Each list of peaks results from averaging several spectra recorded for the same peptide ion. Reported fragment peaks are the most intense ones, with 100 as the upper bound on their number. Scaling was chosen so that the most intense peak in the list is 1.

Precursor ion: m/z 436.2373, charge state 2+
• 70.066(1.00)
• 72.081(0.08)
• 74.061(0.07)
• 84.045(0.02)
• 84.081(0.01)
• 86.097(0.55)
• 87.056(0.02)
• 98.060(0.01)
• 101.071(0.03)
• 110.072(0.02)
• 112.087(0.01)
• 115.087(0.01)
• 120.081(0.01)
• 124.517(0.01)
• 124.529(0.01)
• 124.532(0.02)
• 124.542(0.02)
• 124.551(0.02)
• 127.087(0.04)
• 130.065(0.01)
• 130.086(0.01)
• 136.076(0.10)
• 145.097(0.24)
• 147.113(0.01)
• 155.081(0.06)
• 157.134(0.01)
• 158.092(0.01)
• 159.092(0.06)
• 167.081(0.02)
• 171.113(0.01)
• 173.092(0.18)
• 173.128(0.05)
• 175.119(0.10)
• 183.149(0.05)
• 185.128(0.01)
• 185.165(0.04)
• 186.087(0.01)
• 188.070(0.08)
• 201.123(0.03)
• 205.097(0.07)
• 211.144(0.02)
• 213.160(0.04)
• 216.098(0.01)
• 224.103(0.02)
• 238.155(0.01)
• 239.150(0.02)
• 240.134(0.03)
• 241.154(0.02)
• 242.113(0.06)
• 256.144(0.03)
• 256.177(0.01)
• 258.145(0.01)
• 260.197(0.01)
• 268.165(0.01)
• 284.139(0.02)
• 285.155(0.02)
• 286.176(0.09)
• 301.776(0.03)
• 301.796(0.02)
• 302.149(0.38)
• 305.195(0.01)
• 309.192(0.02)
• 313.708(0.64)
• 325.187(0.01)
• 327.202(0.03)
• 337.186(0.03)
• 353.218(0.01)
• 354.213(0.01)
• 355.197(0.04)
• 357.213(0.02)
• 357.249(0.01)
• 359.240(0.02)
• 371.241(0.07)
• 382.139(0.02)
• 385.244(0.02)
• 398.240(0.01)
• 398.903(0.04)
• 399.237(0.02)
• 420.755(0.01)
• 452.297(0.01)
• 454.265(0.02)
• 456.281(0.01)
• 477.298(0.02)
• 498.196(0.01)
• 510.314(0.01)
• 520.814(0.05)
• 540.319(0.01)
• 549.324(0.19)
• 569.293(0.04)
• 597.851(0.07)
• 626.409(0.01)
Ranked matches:
1) TALVANPW | 99%
Chemical formula: C41H62N10O11
Monoisotopic mass: 870.4600 Da
Matched intensity: 55%
Backbone bonds with an ion: 6 of 7
Protein: DNA gyrase subunit A (gyrA, P0AES4)
Position in protein: 408-415
Protein's organism: Escherichia coli
Ions assigned: immonium P = 70.07 | immonium V = 72.08 | a1 = 74.06 | immonium L/I = 86.10 | immonium N = 87.06 | a2 = 145.10 | b2-18 = 155.08 | int AL-28 = 157.13 | int AN-28 = 158.09 | immonium W = 159.09 | int VA = 171.11 | b2 = 173.09 | int AL = 185.13 | int LV-28 = 185.17 | int AN = 186.09 | y1 = 205.10 | int LV = 213.16 | b3-18 = 268.17 | y2-18 = 284.14 | int VAN = 285.16 | b3 = 286.18 | y2 = 302.15 | a4 = 357.25 | b4 = 385.24 | int LVAN = 398.24 | b5 = 456.28

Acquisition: This one is from Escherichia coli. Precursor fragmentation: HCD.